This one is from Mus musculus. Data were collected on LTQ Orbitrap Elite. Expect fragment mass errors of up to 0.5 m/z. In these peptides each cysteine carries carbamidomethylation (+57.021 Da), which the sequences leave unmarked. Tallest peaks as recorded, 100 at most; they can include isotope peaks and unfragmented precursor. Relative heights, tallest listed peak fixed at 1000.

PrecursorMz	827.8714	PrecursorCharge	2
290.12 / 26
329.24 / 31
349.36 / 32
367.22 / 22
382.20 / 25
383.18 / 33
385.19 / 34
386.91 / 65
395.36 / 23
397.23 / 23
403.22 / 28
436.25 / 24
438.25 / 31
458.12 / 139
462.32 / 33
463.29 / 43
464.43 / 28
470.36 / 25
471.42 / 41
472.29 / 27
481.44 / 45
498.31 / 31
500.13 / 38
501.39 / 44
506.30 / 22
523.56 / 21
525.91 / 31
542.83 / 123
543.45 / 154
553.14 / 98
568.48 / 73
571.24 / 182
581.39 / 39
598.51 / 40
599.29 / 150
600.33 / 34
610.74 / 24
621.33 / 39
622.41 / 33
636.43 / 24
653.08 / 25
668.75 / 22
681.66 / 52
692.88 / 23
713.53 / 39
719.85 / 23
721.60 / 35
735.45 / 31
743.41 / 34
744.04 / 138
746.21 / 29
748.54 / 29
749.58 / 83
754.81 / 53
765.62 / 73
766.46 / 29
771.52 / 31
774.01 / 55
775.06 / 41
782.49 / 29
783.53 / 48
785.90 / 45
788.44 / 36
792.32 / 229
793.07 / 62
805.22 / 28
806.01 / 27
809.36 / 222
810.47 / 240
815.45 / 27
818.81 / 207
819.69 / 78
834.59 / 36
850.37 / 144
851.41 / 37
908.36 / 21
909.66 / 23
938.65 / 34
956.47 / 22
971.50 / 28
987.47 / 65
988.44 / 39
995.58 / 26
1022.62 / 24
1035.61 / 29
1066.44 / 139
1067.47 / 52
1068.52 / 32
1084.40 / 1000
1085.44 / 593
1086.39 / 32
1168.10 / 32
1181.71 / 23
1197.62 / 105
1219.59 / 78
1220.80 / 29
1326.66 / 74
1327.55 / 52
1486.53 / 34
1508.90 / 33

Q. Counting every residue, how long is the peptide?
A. 14 amino acid residues.

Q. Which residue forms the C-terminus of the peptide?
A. Lysine (K)

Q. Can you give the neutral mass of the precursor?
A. 1653.728 Da, i.e. (m/z − 1.00728) × 2.

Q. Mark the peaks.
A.
| m/z | ion |
|---|---|
| 436.25 | y3 |
| 621.33 | y5 |
| 850.37 | y7 |
| 987.47 | y8 |
| 1084.40 | y9 |
| 542.83 | y9++ |
| 1197.62 | y10 |
| 599.29 | y10++ |
| 1326.66 | y11 |
| 744.04 | y12++ |
| 792.32 | y13++ |
| 329.24 | b3 |
| 458.12 | b4 |
| 571.24 | b5 |
| 1219.59 | b11 |
| 1066.44 | y9-H2O |
| 553.14 | b5-H2O |
| 818.81 | parent-H2O++ |
| 851.41 | y7 isotope |
| 988.44 | y8 isotope |
| 1085.44 | y9 isotope |
| 1327.55 | y11 isotope |

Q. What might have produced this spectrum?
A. APCEIPHTQGQCEK 99%

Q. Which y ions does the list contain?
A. y3, y5, y7, y8, y9, y10, y11, y12 and y13.

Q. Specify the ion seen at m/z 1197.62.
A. mz=1197.62; ion=y10; description=the last 10 residues (IPHTQGQCEK), charge 1+

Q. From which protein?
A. Tumor necrosis factor receptor superfamily member 22 (Tnfrsf22, Q9ER62), residues 71 to 84.